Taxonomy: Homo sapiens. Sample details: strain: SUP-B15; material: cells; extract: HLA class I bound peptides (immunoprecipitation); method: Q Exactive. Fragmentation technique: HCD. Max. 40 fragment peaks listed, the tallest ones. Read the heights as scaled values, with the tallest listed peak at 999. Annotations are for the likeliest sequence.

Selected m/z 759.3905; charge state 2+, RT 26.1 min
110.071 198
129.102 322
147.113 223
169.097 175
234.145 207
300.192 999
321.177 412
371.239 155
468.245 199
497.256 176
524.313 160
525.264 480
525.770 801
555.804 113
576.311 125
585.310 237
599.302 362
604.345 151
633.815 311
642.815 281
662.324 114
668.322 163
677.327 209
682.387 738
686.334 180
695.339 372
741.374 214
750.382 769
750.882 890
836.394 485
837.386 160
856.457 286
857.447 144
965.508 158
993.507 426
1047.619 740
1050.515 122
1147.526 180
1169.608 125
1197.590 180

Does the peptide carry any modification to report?
Modifications to report: none.

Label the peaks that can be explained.
y1 +K: 147.113
y2 +S: 234.145
y3 +S: 321.177
y4 +F: 468.245
y5 +G: 525.264
y6 +H: 662.324
y8 +SS: 836.394
y11 +PVD: 1147.526
b3 +RTL: 371.239
b6 +PVD: 682.387
b8 +SS: 856.457
b9 +H: 993.507
b9++: 497.256
b10++ +G: 525.770
b11 +F: 1197.590
b11++: 599.302
b12++ +S: 642.815
b13++ +S: 686.334
y1-H2O: 129.102
b12-H2O++: 633.815
b13-H2O++: 677.327
a9: 965.508
a11: 1169.608
parent-H2O++: 750.382
parent-NH3++: 750.882
immonium H: 110.071

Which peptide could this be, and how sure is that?
RTLPVDSSHGFSSK (prob. 0.99)

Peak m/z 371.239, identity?
The ion b3 gives the peak at m/z 371.239; it corresponds to the first 3 residues (RTL), charge 1+.

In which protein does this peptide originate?
Rho GTPase-activating protein 11A (ARHGAP11A, Q6P4F7), residues 328 to 341.